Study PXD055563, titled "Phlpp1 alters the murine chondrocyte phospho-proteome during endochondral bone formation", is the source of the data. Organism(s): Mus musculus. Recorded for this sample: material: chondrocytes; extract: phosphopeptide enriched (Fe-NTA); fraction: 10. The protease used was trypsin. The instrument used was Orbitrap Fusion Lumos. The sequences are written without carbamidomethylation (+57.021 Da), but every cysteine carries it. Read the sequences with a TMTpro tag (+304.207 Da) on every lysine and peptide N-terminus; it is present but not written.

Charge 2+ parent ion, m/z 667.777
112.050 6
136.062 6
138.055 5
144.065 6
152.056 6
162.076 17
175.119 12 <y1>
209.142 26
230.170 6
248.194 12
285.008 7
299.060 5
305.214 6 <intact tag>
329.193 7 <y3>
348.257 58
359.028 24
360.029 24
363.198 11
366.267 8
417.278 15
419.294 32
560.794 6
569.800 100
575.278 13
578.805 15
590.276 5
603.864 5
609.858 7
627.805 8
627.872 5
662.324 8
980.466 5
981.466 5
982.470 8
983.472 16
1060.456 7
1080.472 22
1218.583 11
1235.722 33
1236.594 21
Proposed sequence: S[+79.9663]HTS[+79.9663]EGPR
Probability correct: 0.50
Other candidates: S[+79.9663]HT[+79.9663]SEGPR (prob. 0.25); SHT[+79.9663]S[+79.9663]EGPR (prob. 0.10)
The site of the modification is ambiguous.
Protein match: Protein NDRG1 (Ndrg1, Q62433)
Protein positions: 344-351
Protein's organism: Mus musculus